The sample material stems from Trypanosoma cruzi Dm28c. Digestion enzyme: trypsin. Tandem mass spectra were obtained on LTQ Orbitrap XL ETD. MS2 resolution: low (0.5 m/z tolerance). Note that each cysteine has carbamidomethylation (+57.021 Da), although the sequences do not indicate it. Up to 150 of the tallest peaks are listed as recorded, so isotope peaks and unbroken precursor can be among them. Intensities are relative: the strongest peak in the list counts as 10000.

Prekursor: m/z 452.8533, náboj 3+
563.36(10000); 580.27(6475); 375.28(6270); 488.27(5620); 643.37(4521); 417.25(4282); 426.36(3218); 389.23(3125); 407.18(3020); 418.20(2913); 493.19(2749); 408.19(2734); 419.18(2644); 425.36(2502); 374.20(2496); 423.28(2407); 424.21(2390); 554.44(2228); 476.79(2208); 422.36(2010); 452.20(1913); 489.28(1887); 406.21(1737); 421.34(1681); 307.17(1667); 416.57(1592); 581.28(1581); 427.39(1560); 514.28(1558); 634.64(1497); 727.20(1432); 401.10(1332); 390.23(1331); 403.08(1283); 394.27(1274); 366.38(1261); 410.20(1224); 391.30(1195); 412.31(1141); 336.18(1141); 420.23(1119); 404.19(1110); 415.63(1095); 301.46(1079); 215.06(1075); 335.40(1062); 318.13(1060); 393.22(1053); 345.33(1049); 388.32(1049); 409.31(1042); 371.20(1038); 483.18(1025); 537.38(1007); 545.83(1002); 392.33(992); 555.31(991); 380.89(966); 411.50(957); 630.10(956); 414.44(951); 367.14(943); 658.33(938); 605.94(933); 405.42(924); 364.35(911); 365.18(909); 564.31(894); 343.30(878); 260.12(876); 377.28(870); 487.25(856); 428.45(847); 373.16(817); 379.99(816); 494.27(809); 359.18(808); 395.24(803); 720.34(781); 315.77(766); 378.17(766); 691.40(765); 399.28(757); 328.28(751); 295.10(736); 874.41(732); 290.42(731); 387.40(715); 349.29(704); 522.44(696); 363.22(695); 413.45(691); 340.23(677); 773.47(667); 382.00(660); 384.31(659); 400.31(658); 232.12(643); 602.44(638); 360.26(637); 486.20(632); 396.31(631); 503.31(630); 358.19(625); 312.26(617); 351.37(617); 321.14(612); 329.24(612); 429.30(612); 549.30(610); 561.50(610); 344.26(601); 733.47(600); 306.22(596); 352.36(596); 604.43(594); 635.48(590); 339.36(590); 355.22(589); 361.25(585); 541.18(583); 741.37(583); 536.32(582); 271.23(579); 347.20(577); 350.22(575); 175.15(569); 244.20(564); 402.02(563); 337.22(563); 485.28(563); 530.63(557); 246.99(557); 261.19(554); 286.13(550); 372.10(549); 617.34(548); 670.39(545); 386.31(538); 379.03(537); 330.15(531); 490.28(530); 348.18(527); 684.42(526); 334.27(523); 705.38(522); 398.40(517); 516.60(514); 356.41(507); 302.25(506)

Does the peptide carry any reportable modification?
None.

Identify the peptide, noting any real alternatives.
ACNHFFSGECK [99%]

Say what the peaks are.
563.36 -> y9++, 580.27 -> y5, 643.37 -> y10++, 389.23 -> b6++, 493.19 -> y4, 307.17 -> y2, 581.28 -> y5 M+1, 727.20 -> y6, 318.13 -> a3, 483.18 -> b4, 605.94 -> b10++, 364.35 -> y6++, 494.27 -> y4 M+1, 874.41 -> y7, 232.12 -> b2